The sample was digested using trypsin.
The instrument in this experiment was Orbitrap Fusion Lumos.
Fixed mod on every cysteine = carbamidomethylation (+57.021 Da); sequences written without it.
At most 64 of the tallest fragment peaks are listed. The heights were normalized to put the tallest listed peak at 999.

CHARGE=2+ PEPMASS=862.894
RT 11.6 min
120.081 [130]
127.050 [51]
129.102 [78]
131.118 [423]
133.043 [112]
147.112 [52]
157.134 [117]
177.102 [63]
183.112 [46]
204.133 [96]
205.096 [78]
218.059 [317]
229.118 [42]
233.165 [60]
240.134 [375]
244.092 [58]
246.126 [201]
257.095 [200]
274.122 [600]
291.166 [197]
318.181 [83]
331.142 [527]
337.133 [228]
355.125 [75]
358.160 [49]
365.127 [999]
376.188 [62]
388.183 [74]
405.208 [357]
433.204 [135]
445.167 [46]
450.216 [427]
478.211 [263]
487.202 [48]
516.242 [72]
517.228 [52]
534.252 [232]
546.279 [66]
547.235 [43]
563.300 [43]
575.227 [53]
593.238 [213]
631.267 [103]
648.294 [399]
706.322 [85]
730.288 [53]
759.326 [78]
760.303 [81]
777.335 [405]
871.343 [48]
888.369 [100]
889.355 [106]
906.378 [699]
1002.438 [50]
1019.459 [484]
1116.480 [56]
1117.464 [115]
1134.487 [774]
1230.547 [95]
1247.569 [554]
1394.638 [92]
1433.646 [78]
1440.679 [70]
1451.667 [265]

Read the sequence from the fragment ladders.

The precursor is at m/z 862.894, its charge is 2+, and its neutral mass is 1723.773 Da.

For the y series, read from the C-terminus and start from water plus a proton (19.018):
y1 147.112: +128.094 = K
y2 204.133: +57.021 = G
y3 291.166: +87.033 = S
y4 405.208: +114.042 = N
y5 534.252: +129.044 = E
y6 648.294: +114.042 = N
y7 777.335: +129.041 = E
y8 906.378: +129.043 = E
y9 1019.459: +113.081 = L/I
y10 1134.487: +115.028 = D
y11 1247.569: +113.082 = L/I
y12 1394.638: +147.069 = F
y13 1451.667: +57.029 = G
Mass difference, last y ion to MH+: 273.11 = a gap that may be C(+57.02) + L/I, or S + W (this step gives no order)

b ions read from the N-terminal end; the starting point is a proton (1.007):
b2 274.122: +273.115 = a gap that may be C(+57.02) + L/I, or S + W (this step gives no order)
b3 331.142: +57.020 = G
b4 478.211: +147.069 = F
b6 706.322: +228.111 = a gap that may be D + L/I, or E + V, or M + P (this step gives no order)

From these steps alone: [273.115 Da]GFLDLEENENSGK. I and L are not distinguished.

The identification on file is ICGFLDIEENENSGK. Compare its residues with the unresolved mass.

IC[+57.0215] weighs 273.115, for the gap of 273.115.
The peptide's calculated mass is 1723.772 Da.

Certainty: confident
Assignments: internal CGF = 365.127, y10 = 1134.487, y8 = 906.378, b2 = 274.122, y11 = 1247.569, b3 = 331.142, y9 = 1019.459, a4 = 450.216, y7 = 777.335, y6 = 648.294, y4 = 405.208, internal CG = 218.059, y13 = 1451.667, b4 = 478.211, y5 = 534.252, a2 = 246.126, y3 = 291.166, internal GFLD = 433.204, F immonium = 120.081, y10-17 = 1117.464, C(cam) immonium = 133.043, y8-17 = 889.355, y6-17 = 631.267, y8-18 = 888.369, y2 = 204.133, y11-17 = 1230.547, y12 = 1394.638, b6 = 706.322, internal GFL = 318.181, y7-17 = 760.303, y1-18 = 129.102, y7-18 = 759.326, y13-18 = 1433.646, internal GF = 205.096, y4-17 = 388.183, y5-18 = 516.242, internal GF-28 = 177.102, internal FLD = 376.188, internal EN = 244.092, y10-18 = 1116.480, y1 = 147.112, y5-17 = 517.228, y9-17 = 1002.438, internal DIE = 358.160, internal DIEE = 487.202, internal NENS = 445.167, internal LD = 229.118